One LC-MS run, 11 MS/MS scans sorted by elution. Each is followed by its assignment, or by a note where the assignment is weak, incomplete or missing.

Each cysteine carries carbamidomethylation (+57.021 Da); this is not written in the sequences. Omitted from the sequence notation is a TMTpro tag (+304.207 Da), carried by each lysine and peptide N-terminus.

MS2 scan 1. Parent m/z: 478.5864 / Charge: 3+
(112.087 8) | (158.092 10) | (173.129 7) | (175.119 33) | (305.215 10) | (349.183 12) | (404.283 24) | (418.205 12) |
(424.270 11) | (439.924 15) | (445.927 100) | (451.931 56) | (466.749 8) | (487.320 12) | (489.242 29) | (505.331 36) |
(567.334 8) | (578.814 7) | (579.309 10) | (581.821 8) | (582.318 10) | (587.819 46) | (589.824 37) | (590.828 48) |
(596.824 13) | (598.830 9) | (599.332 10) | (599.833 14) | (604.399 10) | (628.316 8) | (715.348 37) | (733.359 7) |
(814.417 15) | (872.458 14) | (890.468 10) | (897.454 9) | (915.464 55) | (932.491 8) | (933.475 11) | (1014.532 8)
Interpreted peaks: y_1 +R 175.119; y_3 +SS 349.183; b_1 +V 404.283; b_2 +T 505.331; b_3 +V 604.399; b_5++ +SR 424.270; y_1-NH3 158.092; y_4-H3PO4 418.205; y_5-H3PO4 489.242; y_9-H3PO4 932.491; y_9-H3PO4++ 466.749; b_2-H2O 487.320; parent-H3PO4+++ 445.927; immonium R-NH3 112.087; tag ion 305.215
Candidates, best first:
* VTVSRAS[+79.9663]SSR - likely, 80%
* VTVSRASSS[+79.9663]R - long shot, 10%
* VTVSRASS[+79.9663]SR - long shot, 5%
Localization is not certain.

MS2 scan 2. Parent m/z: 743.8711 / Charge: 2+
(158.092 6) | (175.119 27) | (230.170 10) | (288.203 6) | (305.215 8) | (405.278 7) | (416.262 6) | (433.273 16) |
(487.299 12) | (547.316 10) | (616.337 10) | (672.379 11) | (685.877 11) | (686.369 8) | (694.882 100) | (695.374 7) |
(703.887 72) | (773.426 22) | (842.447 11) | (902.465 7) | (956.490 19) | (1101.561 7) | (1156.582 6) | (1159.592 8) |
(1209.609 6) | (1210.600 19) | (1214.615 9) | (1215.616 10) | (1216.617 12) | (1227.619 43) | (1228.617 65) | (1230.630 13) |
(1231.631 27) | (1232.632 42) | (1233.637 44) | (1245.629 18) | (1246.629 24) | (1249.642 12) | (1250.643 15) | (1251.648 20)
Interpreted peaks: y_1 +R 175.119; y_2 +I 288.203; y_3 +Q 416.262; y_4 +A 487.299; y_6 +GQ 672.379; y_7 +T 773.426; b_1 +Q 433.273; b_2 +N 547.316; y_1-NH3 158.092; y_8-H3PO4 842.447; y_9-H3PO4 956.490; b_3-H3PO4 616.337; b_6-H3PO4 902.465; b_8-H3PO4 1101.561; a_1 405.278; parent-H3PO4++ 694.882; tag ion 305.215
Candidates, best first:
* QNS[+79.9663]TGQAQIR - near certain, 98%

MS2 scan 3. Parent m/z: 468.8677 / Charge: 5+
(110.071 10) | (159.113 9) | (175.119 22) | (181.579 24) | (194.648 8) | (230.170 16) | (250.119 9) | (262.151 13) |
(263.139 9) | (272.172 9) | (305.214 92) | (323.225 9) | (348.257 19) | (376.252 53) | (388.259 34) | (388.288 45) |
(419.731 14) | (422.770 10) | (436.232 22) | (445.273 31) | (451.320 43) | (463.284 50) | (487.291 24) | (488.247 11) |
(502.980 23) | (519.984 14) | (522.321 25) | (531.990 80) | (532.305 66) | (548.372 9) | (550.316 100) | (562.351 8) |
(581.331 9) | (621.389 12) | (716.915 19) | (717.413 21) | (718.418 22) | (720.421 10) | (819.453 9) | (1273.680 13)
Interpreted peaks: y_1 +K 451.320; y_4++ +PAR 388.259; b_1 +A 376.252; b_2 +S 463.284; b_3 +S 550.316; y_5-H3PO4++ 422.770; y_6-H3PO4++ 487.291; b_2-H2O 445.273; b_3-H2O 532.305; b_6-H2O 819.453; a_1 348.257; a_3 522.321; internal KE 562.351; internal STK 621.389; tag ion 305.214
Candidates, best first:
* ASSVSTKES[+79.9663]PARK - near certain, 98%

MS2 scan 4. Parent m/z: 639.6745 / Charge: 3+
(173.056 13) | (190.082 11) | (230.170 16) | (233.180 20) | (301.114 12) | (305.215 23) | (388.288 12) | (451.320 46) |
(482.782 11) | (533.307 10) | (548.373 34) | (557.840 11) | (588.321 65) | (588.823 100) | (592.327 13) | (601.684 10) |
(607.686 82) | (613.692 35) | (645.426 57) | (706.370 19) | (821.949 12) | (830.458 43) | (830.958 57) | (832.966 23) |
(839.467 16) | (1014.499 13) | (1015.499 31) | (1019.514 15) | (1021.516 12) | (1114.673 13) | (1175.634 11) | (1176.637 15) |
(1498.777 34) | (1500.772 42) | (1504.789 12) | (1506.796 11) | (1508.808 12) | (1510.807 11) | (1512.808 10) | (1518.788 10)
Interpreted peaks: y_1 +K 451.320; b_3 +SAE 592.327; b_4 +N 706.370; tag ion 305.215
Candidates, best first:
* SAENPPSGS[+79.9663]VRK - toss-up, 60%
* SAENPPS[+79.9663]GSVRK - long shot, 30%
Localization is not certain.

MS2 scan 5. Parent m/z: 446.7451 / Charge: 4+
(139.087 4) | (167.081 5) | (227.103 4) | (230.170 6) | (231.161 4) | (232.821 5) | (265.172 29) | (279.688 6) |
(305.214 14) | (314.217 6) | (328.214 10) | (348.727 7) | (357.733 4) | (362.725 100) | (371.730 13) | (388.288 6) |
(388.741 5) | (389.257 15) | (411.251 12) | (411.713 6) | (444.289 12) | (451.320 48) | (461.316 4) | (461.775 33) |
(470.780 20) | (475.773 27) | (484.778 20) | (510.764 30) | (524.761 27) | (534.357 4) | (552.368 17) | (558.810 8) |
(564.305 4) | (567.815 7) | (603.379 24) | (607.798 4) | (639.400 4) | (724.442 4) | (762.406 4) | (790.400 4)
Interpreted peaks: y_1 +K 451.320; y_2 +T 552.368; y_3 +S 639.400; b_1 +R 461.316; b_1++ 231.161; b_2++ +P 279.688; b_3++ +P 328.214; b_4++ +S[+79.9663] 411.713; b_6++ +PE 524.761; y_2-H2O 534.357; b_4-H3PO4 724.442; b_4-H3PO4++ 362.725; b_5-H3PO4++ 411.251; b_6-H3PO4++ 475.773; b_8-H3PO4++ 567.815; b_8-H2O++ 607.798; internal PE 227.103; tag ion 305.214
Candidates, best first:
* RPPS[+79.9663]PEPSTK - near certain, 99%

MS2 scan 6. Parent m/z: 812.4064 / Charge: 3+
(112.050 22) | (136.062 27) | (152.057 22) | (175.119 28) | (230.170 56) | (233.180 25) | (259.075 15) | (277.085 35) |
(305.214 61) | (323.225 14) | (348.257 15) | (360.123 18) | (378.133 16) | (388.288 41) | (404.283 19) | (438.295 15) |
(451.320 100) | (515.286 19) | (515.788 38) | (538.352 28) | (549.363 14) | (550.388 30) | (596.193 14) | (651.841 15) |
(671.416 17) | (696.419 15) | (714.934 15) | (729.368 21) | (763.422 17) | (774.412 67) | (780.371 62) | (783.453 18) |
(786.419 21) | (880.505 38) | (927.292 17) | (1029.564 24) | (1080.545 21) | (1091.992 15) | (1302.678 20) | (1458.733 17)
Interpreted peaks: y_1 +K 451.320; y_2 +S 538.352; y_4 +GT 696.419; y_5 +S 783.453; y_6 +P 880.505; b_1 +V 404.283; b_6 1029.564; b_6++ 515.286; b_3-NH3 671.416; b_12-H3PO4++ 729.368; tag ion 305.214
Candidates, best first:
* VQRPEDASGGSS[+79.9663]PSGTSK - toss-up, 60%
* VQRPEDASGGS[+79.9663]SPSGTSK - long shot, 15%
* VQRPEDAS[+79.9663]GGSSPSGTSK - long shot, 15%
Localization is not certain.

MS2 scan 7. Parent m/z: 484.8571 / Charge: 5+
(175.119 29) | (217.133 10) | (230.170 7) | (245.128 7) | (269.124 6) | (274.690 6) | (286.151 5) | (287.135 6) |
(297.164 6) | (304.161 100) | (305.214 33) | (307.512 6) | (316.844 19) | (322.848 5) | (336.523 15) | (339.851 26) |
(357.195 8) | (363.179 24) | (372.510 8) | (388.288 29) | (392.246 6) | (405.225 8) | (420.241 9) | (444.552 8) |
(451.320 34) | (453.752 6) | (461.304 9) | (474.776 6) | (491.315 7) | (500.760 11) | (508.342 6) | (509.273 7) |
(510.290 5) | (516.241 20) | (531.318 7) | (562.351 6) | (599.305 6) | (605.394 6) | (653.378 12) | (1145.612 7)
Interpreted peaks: y_1 +R 175.119; y_2 +E 304.161; y_4 +PD 516.241; y_5++ +K 474.776; y_6++ +L 531.318; y_8++ +PF 653.378; b_1 +D 420.241; b_5+++ 316.844; b_6+++ +S[+79.9663] 372.510; y_2-H2O 286.151; y_2-NH3 287.135; b_6-H3PO4++ 509.273; a_1 392.246; internal PF-CO 217.133; internal PF 245.128; tag ion 305.214
Candidates, best first:
* DRESRS[+79.9663]PFLKPDER - very likely, 90%
* DRES[+79.9663]RSPFLKPDER - long shot, 10%
Localization is not certain.

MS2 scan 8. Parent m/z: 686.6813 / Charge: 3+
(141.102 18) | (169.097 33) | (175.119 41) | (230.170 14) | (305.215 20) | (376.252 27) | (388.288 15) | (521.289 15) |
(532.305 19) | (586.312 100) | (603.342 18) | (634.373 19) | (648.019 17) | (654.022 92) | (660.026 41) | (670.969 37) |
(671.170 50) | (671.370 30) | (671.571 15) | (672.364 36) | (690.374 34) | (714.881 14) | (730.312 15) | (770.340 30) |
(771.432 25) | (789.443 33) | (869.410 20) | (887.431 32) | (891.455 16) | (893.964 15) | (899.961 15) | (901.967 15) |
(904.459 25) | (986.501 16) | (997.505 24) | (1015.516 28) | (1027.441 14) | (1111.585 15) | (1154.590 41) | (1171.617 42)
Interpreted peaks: y_1 +R 175.119; y_9 904.459; y_12 +PAV 1171.617; y_12++ 586.312; y_15++ +ASV 714.881; b_1 +A 376.252; y_10-NH3 986.501; b_3-H3PO4 532.305; b_4-H3PO4 603.342; b_5-H3PO4 690.374; b_5-H2O 770.340; b_6-H3PO4 789.443; b_6-H2O 869.410; parent-H3PO4+++ 654.022; internal PA-CO 141.102; internal PA 169.097; tag ion 305.215
Candidates, best first:
* ASS[+79.9663]ASVPAVGASAEGTRR - likely, 70%
* AS[+79.9663]SASVPAVGASAEGTRR - long shot, 20%
Localization is not certain.

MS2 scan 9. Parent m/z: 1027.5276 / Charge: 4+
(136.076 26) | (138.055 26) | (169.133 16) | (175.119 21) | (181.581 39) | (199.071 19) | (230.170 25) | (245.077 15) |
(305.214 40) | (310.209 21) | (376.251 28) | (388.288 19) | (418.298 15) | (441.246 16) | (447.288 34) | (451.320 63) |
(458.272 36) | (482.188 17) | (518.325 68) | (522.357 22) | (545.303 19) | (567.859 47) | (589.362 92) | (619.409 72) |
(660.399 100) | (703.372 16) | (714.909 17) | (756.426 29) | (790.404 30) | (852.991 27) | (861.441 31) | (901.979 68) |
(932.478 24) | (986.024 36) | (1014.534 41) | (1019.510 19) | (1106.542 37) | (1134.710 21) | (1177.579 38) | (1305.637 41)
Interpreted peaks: y_1 +R 175.119; y_4 +PVS 458.272; y_5 +S 545.303; y_7 +SA 703.372; y_8 +S 790.404; y_9 +A 861.441; y_10 +A 932.478; y_11 +S 1019.510; y_12 +S 1106.542; y_13 +A 1177.579; y_14 +Q 1305.637; b_1 +I 418.298; b_7++ 714.909; b_11++ 901.979; b_13++ +PA 986.024; b_14++ +G 1014.534; y_4-NH3 441.246; b_5-H3PO4 1134.710; b_5-H3PO4++ 567.859; b_8-H2O++ 756.426; b_11-H3PO4++ 852.991; immonium Y 136.076; tag ion 305.214
Candidates, best first:
* INKTS[+79.9663]PVTASDPAGPSYAAATLQASSAASSASPVSR - likely, 75%
* INKT[+79.9663]SPVTASDPAGPSYAAATLQASSAASSASPVSR - long shot, 10%
Localization is not certain.

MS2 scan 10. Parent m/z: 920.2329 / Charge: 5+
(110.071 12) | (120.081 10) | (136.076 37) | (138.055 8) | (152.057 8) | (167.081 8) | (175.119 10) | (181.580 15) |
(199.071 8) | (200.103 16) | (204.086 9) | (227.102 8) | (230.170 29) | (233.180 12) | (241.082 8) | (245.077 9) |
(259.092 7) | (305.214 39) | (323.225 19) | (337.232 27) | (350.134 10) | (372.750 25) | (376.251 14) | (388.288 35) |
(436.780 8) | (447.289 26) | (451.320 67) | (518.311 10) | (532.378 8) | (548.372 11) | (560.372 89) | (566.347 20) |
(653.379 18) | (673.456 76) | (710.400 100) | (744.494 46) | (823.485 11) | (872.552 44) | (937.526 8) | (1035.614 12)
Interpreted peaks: y_1 +K 451.320; y_2 +D 566.347; y_3 +S 653.379; y_4 +G 710.400; y_5 +I 823.485; y_6 +N 937.526; b_1 +A 376.251; b_2 +A 447.289; b_3 +L 560.372; b_4 +L 673.456; b_5 +A 744.494; b_6 +Q 872.552; b_7 +Y 1035.614; a_3 532.378; internal AQ 200.103; internal EE-H2O 241.082; internal DE 245.077; internal EE 259.092; internal YAD 350.134; immonium Y 136.076; tag ion 305.214
Candidates, best first:
* AALLAQYADVTDEEDEADEKDDS[+79.9663]GATTM[+15.9949]NIGSDK - long shot, 30%
* AALLAQYADVT[+79.9663]DEEDEADEKDDSGATTM[+15.9949]NIGSDK - long shot, 20%
* AALLAQYADVTDEEDEADEKDDSGAT[+79.9663]TM[+15.9949]NIGSDK - long shot, 20%
* AALLAQYADVTDEEDEADEKDDSGATT[+79.9663]M[+15.9949]NIGSDK - long shot, 20%
Localization is not certain.

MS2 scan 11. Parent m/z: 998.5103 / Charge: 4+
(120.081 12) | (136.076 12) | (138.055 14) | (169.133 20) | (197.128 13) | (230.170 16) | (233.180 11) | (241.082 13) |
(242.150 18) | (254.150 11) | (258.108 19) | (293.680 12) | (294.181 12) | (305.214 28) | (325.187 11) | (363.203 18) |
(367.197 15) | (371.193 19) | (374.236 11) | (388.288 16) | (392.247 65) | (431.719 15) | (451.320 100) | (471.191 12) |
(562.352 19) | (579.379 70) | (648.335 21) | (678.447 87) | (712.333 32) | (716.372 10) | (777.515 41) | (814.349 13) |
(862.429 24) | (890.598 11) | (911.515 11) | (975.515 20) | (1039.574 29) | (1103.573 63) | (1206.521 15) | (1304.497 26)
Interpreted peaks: y_1 +K 451.320; y_2 +Q 579.379; y_3 +V 678.447; y_4 +V 777.515; y_5 +L 890.598; b_1 +S 392.247; b_5 862.429; b_6 +L 975.515; b_7 +Q 1103.573; y_2-NH3 562.352; b_6-CH4SO 911.515; b_7-CH4SO 1039.574; internal PV-CO 169.133; internal PV 197.128; internal LQ 242.150; internal PVG 254.150; internal QE 258.108; internal PPV 294.181; internal PVGA 325.187; internal ELQ 371.193; internal PPM[+15.9949]E 471.191; internal PPM[+15.9949]ELQ 712.333; tag ion 305.214
Candidates, best first:
* SPPM[+15.9949]ELQPPVS[+79.9663]PQQSECNPVGALQELVVQK - likely, 75%
* SPPM[+15.9949]ELQPPVSPQQS[+79.9663]ECNPVGALQELVVQK - long shot, 15%
Localization is not certain.

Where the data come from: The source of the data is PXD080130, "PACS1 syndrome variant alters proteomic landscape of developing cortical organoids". The sample analysed here came from Homo sapiens. Conditions of this sample: material: cortical organoids. The protein sample was treated with trypsin for digestion. Acquisition details: instrument Orbitrap Fusion Lumos, fragmentation HCD.